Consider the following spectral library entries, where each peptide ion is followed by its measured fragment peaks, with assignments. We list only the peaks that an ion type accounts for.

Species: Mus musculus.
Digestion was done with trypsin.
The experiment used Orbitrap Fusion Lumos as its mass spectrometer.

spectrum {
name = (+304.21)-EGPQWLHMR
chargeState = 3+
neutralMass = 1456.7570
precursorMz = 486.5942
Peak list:
[102.056,139] imm(E), [104.054,400] imm(M), [110.072,450] imm(H), [158.095,89] y1-NH3, [159.092,701] imm(W)
[175.118,470] y1, [222.114,119] y3(2+), [251.152,223] int LH, [305.217,213] cleaved tag, [306.164,95] y2
[406.259,99] a1, [426.193,127] y3-NH3, [434.258,361] b1, [443.223,342] y3, [473.272,128] b2-H2O
[491.281,999] b2, [556.305,400] y4, [716.401,308] b4, [742.387,340] y5, [853.408,125] y6-NH3
}
Conf.: 0.99

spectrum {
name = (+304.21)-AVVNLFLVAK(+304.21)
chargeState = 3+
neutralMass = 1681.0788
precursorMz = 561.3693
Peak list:
[120.081,591] imm(F), [214.120,54] int VN, [233.165,49] int LF-CO, [261.160,23] int LF, [305.215,85] cleaved tag
[376.253,135] b1, [447.328,20] a2, [451.322,244] y1, [475.322,313] b2, [522.359,418] y2
[574.391,278] b3, [621.433,206] y3, [660.441,54] a4, [688.434,999] b4, [734.510,82] y4
[773.523,48] a5, [801.518,393] b5, [948.594,77] b6
}
Conf.: 0.99

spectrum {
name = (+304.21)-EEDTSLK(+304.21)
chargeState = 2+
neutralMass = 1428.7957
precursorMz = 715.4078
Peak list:
[305.216,584] cleaved tag, [406.262,103] a1, [434.259,472] b1, [451.322,816] y1, [535.301,68] a2
[563.302,313] b2, [564.401,273] y2, [651.437,371] y3, [678.328,999] b3, [751.384,111] a4
[752.489,546] y4, [761.368,73] b4-H2O, [779.379,358] b4, [838.416,228] a5, [848.404,282] b5-H2O
[866.409,495] b5, [951.499,190] a6, [961.485,150] b6-H2O, [979.490,358] b6, [996.548,243] y6
}
Conf.: 0.99

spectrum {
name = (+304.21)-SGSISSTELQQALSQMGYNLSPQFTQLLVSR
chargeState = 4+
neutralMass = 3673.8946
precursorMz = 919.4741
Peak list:
[101.071,163] imm(Q), [136.076,214] imm(Y), [175.120,165] y1, [226.119,194] int PQ, [242.152,113] int LQ
[262.152,143] y2, [361.220,122] y3, [474.308,121] y4, [536.303,253] b3, [649.387,447] b4
[736.417,296] b5, [805.441,165] b6-H2O, [816.495,229] y7, [823.449,172] b6, [906.480,118] b7-H2O
[924.504,133] b7, [963.567,310] y8, [1053.541,478] b8, [1166.620,243] b9, [1188.678,999] y10
[1275.710,345] y11, [1294.691,124] b10
}
Conf.: 0.90

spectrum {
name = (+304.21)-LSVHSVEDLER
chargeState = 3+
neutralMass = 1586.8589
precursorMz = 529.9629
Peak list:
[102.056,84] imm(E), [110.072,999] imm(H), [112.087,44] imm(R-NH3), [175.120,285] y1, [187.109,40] int SV
[225.100,36] int HS, [305.217,68] cleaved tag, [371.234,40] b4(2+), [414.751,43] b5(2+), [417.246,162] y3
[418.303,121] b1, [487.325,98] b2-H2O, [505.333,317] b2, [532.275,66] y4, [576.407,84] a3
[586.391,88] b3-H2O, [604.405,230] b3, [661.319,74] y5, [760.392,93] y6, [847.419,222] y7
[984.479,65] y8
}
Conf.: 0.99